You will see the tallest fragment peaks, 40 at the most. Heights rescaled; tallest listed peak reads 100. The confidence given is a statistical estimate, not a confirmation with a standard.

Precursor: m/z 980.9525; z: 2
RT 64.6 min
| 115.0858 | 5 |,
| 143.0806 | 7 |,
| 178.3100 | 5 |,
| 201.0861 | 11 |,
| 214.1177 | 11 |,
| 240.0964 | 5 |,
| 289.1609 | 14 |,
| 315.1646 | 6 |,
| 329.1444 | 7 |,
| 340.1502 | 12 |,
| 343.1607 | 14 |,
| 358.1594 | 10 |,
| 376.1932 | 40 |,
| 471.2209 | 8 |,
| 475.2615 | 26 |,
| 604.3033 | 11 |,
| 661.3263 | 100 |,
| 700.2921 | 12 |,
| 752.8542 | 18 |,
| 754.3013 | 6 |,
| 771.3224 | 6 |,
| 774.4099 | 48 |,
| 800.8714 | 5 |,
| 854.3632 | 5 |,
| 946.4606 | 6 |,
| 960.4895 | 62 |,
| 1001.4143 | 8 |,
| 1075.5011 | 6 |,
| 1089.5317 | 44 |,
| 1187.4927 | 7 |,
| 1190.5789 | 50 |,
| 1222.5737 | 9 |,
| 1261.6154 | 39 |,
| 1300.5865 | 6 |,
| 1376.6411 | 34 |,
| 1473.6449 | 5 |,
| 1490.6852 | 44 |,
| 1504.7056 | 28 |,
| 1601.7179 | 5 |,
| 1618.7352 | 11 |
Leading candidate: AAAEQNDATEWIGEVSGGR
Probability correct: 0.99
Modifications: none | Theoretical neutral mass: 1959.8922 Da | Precursor error: -0.9 ppm | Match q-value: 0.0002 | Precursor neutral mass: 1959.890 Da | Residues whose order the peaks leave open: G17-R19
Peaks accounted for:
| 115.0858 | 5 | a2,
| 143.0806 | 7 | b2,
| 178.3100 | 5 | unknown,
| 201.0861 | 11 | int(AE),
| 214.1177 | 11 | b3,
| 240.0964 | 5 | unknown,
| 289.1609 | 14 | y3,
| 315.1646 | 6 | a4,
| 329.1444 | 7 | int(AEQ),
| 340.1502 | 12 | unknown,
| 343.1607 | 14 | b4,
| 358.1594 | 10 | unknown,
| 376.1932 | 40 | y4,
| 471.2209 | 8 | b5,
| 475.2615 | 26 | y5,
| 604.3033 | 11 | y6,
| 661.3263 | 100 | y7,
| 700.2921 | 12 | b7,
| 752.8542 | 18 | unknown,
| 754.3013 | 6 | b8-NH3,
| 771.3224 | 6 | b8,
| 774.4099 | 48 | y8,
| 800.8714 | 5 | y15-H2O++,
| 854.3632 | 5 | b9-H2O,
| 946.4606 | 6 | unknown,
| 960.4895 | 62 | y9,
| 1001.4143 | 8 | b10,
| 1075.5011 | 6 | unknown,
| 1089.5317 | 44 | y10,
| 1187.4927 | 7 | b11,
| 1190.5789 | 50 | y11,
| 1222.5737 | 9 | unknown,
| 1261.6154 | 39 | y12,
| 1300.5865 | 6 | b12,
| 1376.6411 | 34 | y13,
| 1473.6449 | 5 | y14-NH3,
| 1490.6852 | 44 | y14,
| 1504.7056 | 28 | unknown,
| 1601.7179 | 5 | y15-NH3,
| 1618.7352 | 11 | y15

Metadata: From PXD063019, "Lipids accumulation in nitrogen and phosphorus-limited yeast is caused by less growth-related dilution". Organisms in this study: Yarrowia lipolytica and Rhodotorula toruloides. The sample: strain: IFO0880; material: cells; method: label-free data-dependent acquisition, Orbitrap Fusion Lumos. The proteins were cleaved with trypsin. Tandem mass spectra were obtained by HCD.